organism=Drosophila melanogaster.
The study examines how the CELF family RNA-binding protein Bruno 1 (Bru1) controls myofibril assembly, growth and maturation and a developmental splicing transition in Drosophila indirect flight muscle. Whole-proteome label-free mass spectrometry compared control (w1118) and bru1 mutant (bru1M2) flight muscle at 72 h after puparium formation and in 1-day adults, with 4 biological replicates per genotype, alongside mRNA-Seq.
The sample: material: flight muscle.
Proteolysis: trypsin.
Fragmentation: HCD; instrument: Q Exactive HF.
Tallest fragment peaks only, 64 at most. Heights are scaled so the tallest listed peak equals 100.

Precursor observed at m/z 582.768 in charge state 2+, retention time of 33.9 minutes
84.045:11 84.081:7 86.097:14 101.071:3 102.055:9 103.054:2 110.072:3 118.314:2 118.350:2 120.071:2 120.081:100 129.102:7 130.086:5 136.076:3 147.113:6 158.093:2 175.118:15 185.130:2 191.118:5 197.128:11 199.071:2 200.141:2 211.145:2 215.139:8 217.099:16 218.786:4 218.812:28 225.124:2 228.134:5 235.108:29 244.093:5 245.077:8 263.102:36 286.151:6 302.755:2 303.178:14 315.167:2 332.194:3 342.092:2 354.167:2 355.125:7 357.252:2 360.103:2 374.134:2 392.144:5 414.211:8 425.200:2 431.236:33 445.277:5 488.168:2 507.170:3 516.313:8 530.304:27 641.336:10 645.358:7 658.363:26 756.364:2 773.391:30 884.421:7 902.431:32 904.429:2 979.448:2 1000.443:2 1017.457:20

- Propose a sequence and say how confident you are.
  #1 FDEDQVQQR	99%

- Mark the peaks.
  {"84.045": "Imm-E-H2O", "101.071": "Imm-Q", "102.055": "Imm-E", "120.081": "Imm-F", "158.093": "y1-NH3", "175.118": "y1", "200.141": "internal QV-CO", "228.134": "internal QV", "235.108": "a2", "244.093": "internal DQ", "245.077": "internal DE", "263.102": "b2", "286.151": "y2-NH3", "303.178": "y2", "342.092": "internal DED-H2O", "360.103": "internal DED", "374.134": "b3-H2O", "392.144": "b3", "414.211": "y3-NH3", "431.236": "y3", "507.170": "b4", "530.304": "y4", "641.336": "y5-NH3", "658.363": "y5", "756.364": "y6-NH3", "773.391": "y6", "884.421": "y7-H2O", "902.431": "y7", "1017.457": "y8"}

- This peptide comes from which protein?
  Probable cytochrome P450 6a20 (Cyp6a20, Q9V773), residues 422 to 430.

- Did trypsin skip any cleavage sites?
  None present.

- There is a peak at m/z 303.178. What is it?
  Ion: y2. m/z: 303.178. Corresponds to the last 2 residues (QR), charge 1+.

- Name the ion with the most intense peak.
  The peak at m/z 120.081 is assigned to Imm-F, which represents the immonium ion of phenylalanine.